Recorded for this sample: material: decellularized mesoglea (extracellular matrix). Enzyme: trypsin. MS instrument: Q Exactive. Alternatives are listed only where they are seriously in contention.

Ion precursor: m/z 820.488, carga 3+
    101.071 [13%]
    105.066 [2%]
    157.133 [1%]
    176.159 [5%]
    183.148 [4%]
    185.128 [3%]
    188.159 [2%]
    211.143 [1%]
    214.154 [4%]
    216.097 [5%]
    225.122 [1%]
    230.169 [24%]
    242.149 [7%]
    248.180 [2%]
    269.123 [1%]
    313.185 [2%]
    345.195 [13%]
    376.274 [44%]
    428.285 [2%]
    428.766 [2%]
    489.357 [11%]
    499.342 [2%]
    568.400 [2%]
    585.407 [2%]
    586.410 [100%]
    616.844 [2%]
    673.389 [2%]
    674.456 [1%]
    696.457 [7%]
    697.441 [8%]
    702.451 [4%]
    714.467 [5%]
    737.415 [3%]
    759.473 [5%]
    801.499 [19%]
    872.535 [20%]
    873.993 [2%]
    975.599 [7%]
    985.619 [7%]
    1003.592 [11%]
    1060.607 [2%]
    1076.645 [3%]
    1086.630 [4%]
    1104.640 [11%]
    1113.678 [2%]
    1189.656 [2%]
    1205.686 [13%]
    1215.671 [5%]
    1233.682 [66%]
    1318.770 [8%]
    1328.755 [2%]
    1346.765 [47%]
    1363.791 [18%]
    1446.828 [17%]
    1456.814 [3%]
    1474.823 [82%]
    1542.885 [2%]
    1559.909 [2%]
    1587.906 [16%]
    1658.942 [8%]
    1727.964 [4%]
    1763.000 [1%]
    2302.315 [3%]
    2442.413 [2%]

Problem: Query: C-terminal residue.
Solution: Lysine (K)

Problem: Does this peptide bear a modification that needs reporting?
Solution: Yes - a TMT 6/10/11-plex tag on the N-terminus, a TMT 6/10/11-plex tag on K2 and a TMT 6/10/11-plex tag on K16.

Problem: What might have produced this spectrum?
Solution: [TMT6plex]-DK[TMT6plex]GPFTELQIASQPLK[TMT6plex] (0.99)

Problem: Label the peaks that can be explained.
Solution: 376.274 is y(1); 489.357 is y(2); 586.410 is y(3); 714.467 is y(4); 801.499 is y(5); 872.535 is y(6); 985.619 is y(7); 1113.678 is y(8); 345.195 is b(1); 702.451 is b(2); 759.473 is b(3); 428.766 is b(4)++; 1003.592 is b(5); 1104.640 is b(6); 1233.682 is b(7); 1346.765 is b(8); 1474.823 is b(9); 1587.906 is b(10); 1658.942 is b(11); 568.400 is y(3)-H2O; 696.457 is y(4)-H2O; 697.441 is y(4)-NH3; 1086.630 is b(6)-H2O; 1215.671 is b(7)-H2O; 1328.755 is b(8)-H2O; 1456.814 is b(9)-H2O; 1727.964 is b(12)-H2O; 674.456 is a(2); 975.599 is a(5); 1076.645 is a(6); 1205.686 is a(7); 1318.770 is a(8); 1446.828 is a(9); 1559.909 is a(10); 157.133 is internal IA-CO; 183.148 is internal PL-CO; 185.128 is internal IA; 211.143 is internal PL; 214.154 is internal LQ-CO; 216.097 is internal SQ; 242.149 is internal LQ; 313.185 is internal QIA; 101.071 is Q immonium; 230.169 is cleaved tag

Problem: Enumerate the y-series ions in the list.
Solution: y1, y2, y3, y4, y5, y6, y7 and y8.

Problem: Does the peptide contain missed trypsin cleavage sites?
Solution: 1, located after K2.

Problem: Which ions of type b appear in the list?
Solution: b1, b2, b3, b4, b5, b6, b7, b8, b9, b10 and b11.